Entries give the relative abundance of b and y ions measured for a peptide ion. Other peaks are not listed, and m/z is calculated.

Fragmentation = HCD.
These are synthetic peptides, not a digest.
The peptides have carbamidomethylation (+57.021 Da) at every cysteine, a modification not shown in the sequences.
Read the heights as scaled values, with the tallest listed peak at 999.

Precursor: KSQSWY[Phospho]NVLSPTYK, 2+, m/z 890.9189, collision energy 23
1634.73|90 (b13),
1437.65|260 (y11),
1350.61|250 (y10),
1273.56|629 (b10),
1186.53|689 (b9),
1164.53|110 (y9),
1073.45|110 (b8),
921.50|100 (y8),
826.87|320 (y13^2+),
817.87|80 (b13^2+),
783.36|140 (y12^2+),
708.39|370 (y6),
617.30|100 (b5),
595.31|869 (y5),
508.28|999 (y4),
344.19|200 (b3),
310.18|130 (y2),
147.11|140 (y1)

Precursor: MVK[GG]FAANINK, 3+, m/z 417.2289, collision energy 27
777.43|480 (y7),
762.40|60 (b6),
691.36|120 (b5),
630.36|719 (y6),
620.32|90 (b4),
559.82|160 (y9^2+),
559.32|999 (y5),
510.29|440 (y8^2+),
488.28|749 (y4),
473.25|190 (b3),
374.24|320 (y3),
346.18|40 (b5^2+),
310.66|20 (b4^2+),
280.16|40 (y5^2+),
261.16|649 (y2),
244.65|20 (y4^2+),
237.13|60 (b3^2+),
231.12|330 (b2),
147.11|160 (y1)

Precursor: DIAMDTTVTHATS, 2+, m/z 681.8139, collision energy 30
1134.51|370 (y11),
1063.47|280 (y10),
932.43|490 (y9),
817.41|210 (y8),
716.36|160 (y7),
647.27|30 (b6),
615.31|80 (y6),
546.22|30 (b5),
516.24|240 (y5),
431.20|30 (b4),
415.19|210 (y4),
300.16|799 (b3),
229.12|999 (b2),
207.10|60 (y2),
106.05|50 (y1),
104.05|30 (immonium M)

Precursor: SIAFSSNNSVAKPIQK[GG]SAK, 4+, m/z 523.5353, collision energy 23
910.49|30 (y16^2+),
908.41|30 (b9),
885.52|140 (y7),
836.95|999 (y15^2+),
821.38|50 (b8),
793.44|190 (y14^2+),
749.92|110 (y13^2+),
707.34|70 (b7),
692.90|280 (y12^2+),
675.38|60 (y5),
635.88|619 (y11^2+),
631.01|519 (y17^3+),
625.33|659 (b17^3+),
607.33|320 (y16^3+),
596.32|30 (b16^3+),
592.36|789 (y10^2+),
558.30|160 (y15^3+),
547.32|50 (y4),
542.83|709 (y9^2+),
529.29|40 (y14^3+),
507.31|60 (y8^2+),
506.26|50 (b5),
500.28|40 (y13^3+),
462.27|40 (y12^3+),
443.26|80 (y7^2+),
424.25|50 (y11^3+),
419.23|60 (b4),
395.24|30 (y10^3+),
305.18|20 (y3),
272.16|160 (b3),
201.12|559 (b2),
147.11|20 (y1)

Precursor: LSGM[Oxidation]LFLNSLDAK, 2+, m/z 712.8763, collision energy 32
1311.66|90 (y12),
1224.63|130 (y11),
1167.61|30 (y10),
1020.57|629 (y9),
907.49|999 (y8),
778.42|10 (b7),
760.42|729 (y7),
665.33|80 (b6),
647.34|490 (y6),
584.31|40 (y10^2+),
533.29|200 (y5),
518.26|60 (b5),
446.26|90 (y4),
405.18|340 (b4),
333.18|210 (y3),
258.14|130 (b3),
218.15|260 (y2),
201.12|140 (b2),
147.11|90 (y1)

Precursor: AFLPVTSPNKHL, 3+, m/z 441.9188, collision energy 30
992.55|60 (y9),
895.50|130 (y8),
796.43|410 (y7),
695.38|140 (y6),
608.35|200 (y5),
553.32|200 (y10^2+),
496.78|999 (y9^2+),
448.25|90 (y8^2+),
398.72|50 (y7^2+),
397.26|30 (y3),
348.20|30 (y6^2+),
332.20|40 (b3),
304.68|30 (y5^2+),
269.16|210 (y2),
219.11|559 (b2),
132.10|90 (y1)

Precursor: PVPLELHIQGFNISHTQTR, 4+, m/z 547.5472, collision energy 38
1401.72|80 (y12),
1288.64|280 (y11),
1160.58|270 (y10),
1103.56|30 (y9),
956.49|170 (y8),
842.45|220 (y7),
826.44|40 (y14^2+),
769.89|130 (y13^2+),
729.36|999 (y6),
701.37|140 (y12^2+),
664.35|70 (y17^3+),
644.82|30 (y11^2+),
642.33|739 (y5),
632.00|20 (y16^3+),
580.79|100 (y10^2+),
552.28|40 (y9^2+),
513.60|100 (y13^3+),
505.27|739 (y4),
478.75|20 (y8^2+),
421.73|30 (y7^2+),
404.23|200 (y3),
365.19|130 (y6^2+),
321.67|220 (y5^2+),
276.17|100 (y2),
197.13|559 (b2),
175.12|340 (y1)

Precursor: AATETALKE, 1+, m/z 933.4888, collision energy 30
791.41|189 (y7),
786.44|108 (b8),
690.37|108 (y6),
658.34|500 (b7),
561.32|391 (y5),
545.26|999 (b6),
474.22|297 (b5),
460.28|378 (y4),
389.24|446 (y3),
373.17|108 (b4),
276.16|567 (y2),
244.13|67 (b3),
143.08|54 (b2)

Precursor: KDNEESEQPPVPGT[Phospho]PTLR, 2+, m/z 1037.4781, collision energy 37
1253.56|549 (b11),
1114.57|310 (y10),
1057.44|170 (b9),
960.39|999 (b8),
832.33|410 (b7),
821.39|679 (y7),
616.26|370 (b5),
487.21|180 (b4),
486.30|150 (y4),
288.20|609 (y2),
244.13|140 (b2),
175.12|480 (y1)

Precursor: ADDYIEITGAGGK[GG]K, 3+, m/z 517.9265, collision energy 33
1087.61|20 (y10),
974.53|140 (y9),
845.48|180 (y8),
820.37|30 (b7),
732.40|809 (y7),
707.29|230 (b6),
631.35|999 (y6),
578.25|150 (b5),
574.33|460 (y5),
544.31|10 (y10^2+),
503.29|809 (y4),
487.77|10 (y9^2+),
465.16|250 (b4),
446.27|350 (y3),
423.25|20 (y8^2+),
389.25|220 (y2),
366.70|110 (y7^2+),
316.18|40 (y6^2+),
302.10|599 (b3),
287.67|100 (y5^2+),
252.15|10 (y4^2+),
223.64|20 (y3^2+),
187.07|360 (b2),
147.11|30 (y1)

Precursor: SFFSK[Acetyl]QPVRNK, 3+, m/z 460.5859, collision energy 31
998.57|70 (y8),
911.54|80 (y7),
741.44|290 (y6),
646.86|30 (y10^2+),
613.38|999 (y5),
573.32|659 (y9^2+),
516.33|40 (y4),
499.79|370 (y8^2+),
456.27|150 (y7^2+),
417.26|120 (y3),
307.19|20 (y5^2+),
261.16|50 (y2),
235.11|240 (b2),
147.11|70 (y1),
131.08|40 (y2^2+)

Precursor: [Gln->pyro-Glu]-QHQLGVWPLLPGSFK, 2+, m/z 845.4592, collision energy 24
1543.81|10 (b14),
1441.82|30 (y13),
1396.74|10 (b13),
1313.76|130 (y12),
1200.68|380 (y11),
1155.63|350 (b10),
1143.66|110 (y10),
1044.59|779 (y9),
1042.55|120 (b9),
929.46|20 (b8),
858.51|879 (y8),
832.41|500 (b7),
761.46|30 (y7),
721.41|60 (y13^2+),
648.37|140 (y6),
646.33|829 (b6),
547.26|420 (b5),
535.29|999 (y5),
490.24|380 (b4),
438.23|20 (y4),
381.21|20 (y3),
377.16|460 (b3),
294.18|30 (y2),
249.10|100 (b2),
147.11|20 (y1)

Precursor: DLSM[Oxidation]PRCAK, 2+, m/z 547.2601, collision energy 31
947.41|180 (b8),
865.40|669 (y7),
778.37|230 (y6),
631.33|999 (y5),
489.75|320 (y8^2+),
433.20|759 (y7^2+),
389.69|160 (y6^2+),
316.15|210 (b3),
229.12|410 (b2),
147.11|190 (y1)